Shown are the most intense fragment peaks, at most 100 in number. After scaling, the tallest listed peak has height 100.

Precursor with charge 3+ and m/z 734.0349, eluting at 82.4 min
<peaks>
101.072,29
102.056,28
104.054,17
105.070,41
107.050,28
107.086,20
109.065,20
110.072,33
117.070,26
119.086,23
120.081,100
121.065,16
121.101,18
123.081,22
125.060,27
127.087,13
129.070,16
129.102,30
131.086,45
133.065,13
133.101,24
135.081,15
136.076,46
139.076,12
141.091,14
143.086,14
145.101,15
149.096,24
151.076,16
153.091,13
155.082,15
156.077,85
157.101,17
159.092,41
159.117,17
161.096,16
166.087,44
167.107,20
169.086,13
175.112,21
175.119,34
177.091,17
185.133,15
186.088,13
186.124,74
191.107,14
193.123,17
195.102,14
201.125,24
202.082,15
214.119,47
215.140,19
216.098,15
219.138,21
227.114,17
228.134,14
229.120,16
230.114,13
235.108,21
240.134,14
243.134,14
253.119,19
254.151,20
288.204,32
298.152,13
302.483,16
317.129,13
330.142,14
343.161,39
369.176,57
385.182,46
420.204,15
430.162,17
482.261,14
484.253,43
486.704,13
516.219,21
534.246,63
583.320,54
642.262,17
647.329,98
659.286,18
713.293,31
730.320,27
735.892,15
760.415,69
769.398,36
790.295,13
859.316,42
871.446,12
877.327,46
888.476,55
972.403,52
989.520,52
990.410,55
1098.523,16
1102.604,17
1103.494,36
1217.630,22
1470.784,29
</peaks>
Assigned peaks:
175.119,y1+ +R
420.204,y3+ +NM
534.246,y4+ +N
647.329,y5+ +L
760.415,y6+ +L
888.476,y7+ +Q
989.520,y8+ +T
1102.604,y9+ +L
1217.630,y10+ +D
1470.784,y13+ +PGV
735.892,y13++
214.119,b2+ +NV
343.161,b3+ +E
659.286,b6+ +MNA
730.320,b7+ +A
871.446,y7-NH3+
642.262,b6-NH3+
713.293,b7-NH3+
186.124,a2+
240.134,internal-AAP
254.151,internal-PGV
317.129,internal-MNA
369.176,internal-PGVD
482.261,internal-PGVDL
101.072,immonium Q
102.056,immonium E
104.054,immonium M
Likeliest peptide: NVEMNAAPGVDLTQLLNNMR (confident, 99%)
Mods: none; Elemental formula: C91H154N28O31S2; Bonds covered: 13 of 19; Protein: Keratin, type I cytoskeletal 10 (KRT10, P13645); Observed mass: 2199.083 Da; Peptide ends: one end was not made by the enzyme; Order not shown by the fragments: N1-V2, M4-A6, P8-V10, N18-M19

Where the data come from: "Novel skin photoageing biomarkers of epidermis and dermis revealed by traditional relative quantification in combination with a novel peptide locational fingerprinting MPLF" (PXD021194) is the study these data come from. Sample origin: Homo sapiens. Conditions of this sample: material: skin epidermis. enzyme=trypsin. Data were collected with HCD fragmentation on Q Exactive.